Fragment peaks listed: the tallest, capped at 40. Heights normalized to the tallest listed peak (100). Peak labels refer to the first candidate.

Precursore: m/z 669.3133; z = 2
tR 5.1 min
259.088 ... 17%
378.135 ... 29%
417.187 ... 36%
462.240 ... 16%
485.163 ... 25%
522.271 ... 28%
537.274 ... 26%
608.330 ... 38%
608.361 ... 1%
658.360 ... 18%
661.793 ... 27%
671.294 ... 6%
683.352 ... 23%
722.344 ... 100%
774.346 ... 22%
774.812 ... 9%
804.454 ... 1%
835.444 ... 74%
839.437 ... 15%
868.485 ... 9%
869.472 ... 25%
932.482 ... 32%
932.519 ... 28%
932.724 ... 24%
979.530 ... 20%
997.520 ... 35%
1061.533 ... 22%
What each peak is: 462.240 is y4 | 722.344 is y6 +IM[+15.9949] | 835.444 is y7 +L | 932.482 is y8 +P | 1061.533 is y9 +E | 522.271 is y9-H2O²⁺ | 485.163 is b4-H2O | 378.135 is a3
ID: EM[+15.9949]EPLIM[+15.9949]NNSK
Confidence: high, 99%
Not ruled out: none found
Molecular formula: C54H92N14O21S2; Intensity explained: 46%; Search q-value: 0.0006; Taxon: Plasmodium berghei; Precursor neutral mass: 1336.612 Da; Stretches of unproven order: E1-M2, I6-M7, N8-K11

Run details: Protein cleavage by trypsin.